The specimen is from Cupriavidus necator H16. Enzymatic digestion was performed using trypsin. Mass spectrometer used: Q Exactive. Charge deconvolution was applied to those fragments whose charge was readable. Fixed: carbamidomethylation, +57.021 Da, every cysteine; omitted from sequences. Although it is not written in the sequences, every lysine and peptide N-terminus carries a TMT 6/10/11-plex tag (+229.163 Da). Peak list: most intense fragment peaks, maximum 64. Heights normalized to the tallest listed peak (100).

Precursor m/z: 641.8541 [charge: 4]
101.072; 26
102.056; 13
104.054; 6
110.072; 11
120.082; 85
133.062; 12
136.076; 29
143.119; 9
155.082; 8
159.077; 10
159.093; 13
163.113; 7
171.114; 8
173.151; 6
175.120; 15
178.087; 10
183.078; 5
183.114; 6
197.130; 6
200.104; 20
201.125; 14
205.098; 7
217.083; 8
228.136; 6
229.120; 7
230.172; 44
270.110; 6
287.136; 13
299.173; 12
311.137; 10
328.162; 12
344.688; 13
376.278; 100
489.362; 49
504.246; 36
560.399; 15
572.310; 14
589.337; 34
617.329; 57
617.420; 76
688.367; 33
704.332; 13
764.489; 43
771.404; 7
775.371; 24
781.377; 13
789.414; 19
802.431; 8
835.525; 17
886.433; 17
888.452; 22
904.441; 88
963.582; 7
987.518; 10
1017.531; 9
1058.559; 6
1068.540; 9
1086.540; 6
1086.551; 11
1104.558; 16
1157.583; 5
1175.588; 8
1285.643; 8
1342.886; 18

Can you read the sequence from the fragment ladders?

The precursor m/z of 641.8541 at charge 4+ translates to a neutral mass of 2563.387 Da.

y series, C-terminal end first, starting from the mass of water plus a proton (19.018):
y1 376.278: +357.260 = K(+229.16)
y2 489.362: +113.084 = L/I
y3 560.399: +71.037 = A
y4 617.420: +57.021 = G
y5 764.489: +147.069 = F
y6 835.525: +71.036 = A
y7 963.582: +128.057 = Q
Subtracting the last y ion from MH+: 1600.81 = a gap, left open

b series, read from the N-terminus, starting from a proton (1.007):
b2 504.246: +503.239 = a mass that would fit C(+57.02) + N, after taking off the terminal +229.16
b3 617.329: +113.083 = L/I
b4 688.367: +71.038 = A
b5 789.414: +101.047 = T
b6 904.441: +115.027 = D
b7 1017.531: +113.090 = L/I
b8 1104.558: +87.027 = S
b9 1175.588: +71.030 = A

The complement of y 963.582 lies 426.23 from b 1175.588: a gap, left open

These singly charged ions give only part of the sequence: [503.239]LATDLSA[426.23]QAFGALK. Any L could be I.

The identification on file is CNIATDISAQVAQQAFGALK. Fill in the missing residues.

(tmt)-C(cam)N accounts for the 503.239 gap (calc. 503.237).
QVAQ accounts for the 426.23 gap (calc. 426.223).
Peptide mass: 2563.383 Da (calculated).

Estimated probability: 0.99
Peak labels: [(101.072, "immonium Q"), (120.082, "immonium F"), (143.119, "VA-CO internal"), (159.077, "SA internal"), (171.114, "VA internal"), (183.114, "IS-H2O internal"), (200.104, "AQ internal"), (201.125, "IS internal"), (205.098, "FG internal"), (217.083, "TD internal"), (228.136, "NI internal"), (229.120, "DI internal"), (230.172, "tag ion"), (287.136, "SAQ internal"), (299.173, "NIA internal"), (328.162, "AQQ internal"), (376.278, "y1"), (489.362, "y2"), (504.246, "b2"), (560.399, "y3"), (589.337, "a3"), (617.329, "b3"), (617.420, "y4"), (688.367, "b4"), (764.489, "y5"), (771.404, "b5-H2O"), (789.414, "b5"), (835.525, "y6"), (886.433, "b6-H2O"), (904.441, "b6"), (963.582, "y7"), (1017.531, "b7"), (1086.540, "b8-H2O"), (1104.558, "b8"), (1157.583, "b9-H2O"), (1175.588, "b9"), (1285.643, "b10-H2O")]